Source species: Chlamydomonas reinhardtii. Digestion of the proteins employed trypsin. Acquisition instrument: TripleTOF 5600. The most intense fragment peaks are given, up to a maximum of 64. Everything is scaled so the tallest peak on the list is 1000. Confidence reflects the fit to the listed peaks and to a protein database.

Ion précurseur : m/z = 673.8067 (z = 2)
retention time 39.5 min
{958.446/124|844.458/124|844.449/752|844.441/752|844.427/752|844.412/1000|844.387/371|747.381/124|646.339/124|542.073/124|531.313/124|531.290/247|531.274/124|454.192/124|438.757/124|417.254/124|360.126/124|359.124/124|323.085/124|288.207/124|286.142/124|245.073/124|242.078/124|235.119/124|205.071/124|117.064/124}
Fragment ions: a2 (117.064) | b3-H2O (242.078) | y2 (288.207) | y3 (417.254) | y4 (531.290) | y7 (844.412) | y8 (958.446)
ID: GSDENPTDNEIR, 90%
Modifications: none | Error: +18.0 ppm | Share of listed intensity explained: 29% | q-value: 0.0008 | Source protein: Protein arginine N-methyltransferase domain-containing protein (CHLRE_12g558100v5, A8JGX5) | Location: 290-301 | Measured neutral mass: 1345.599 Da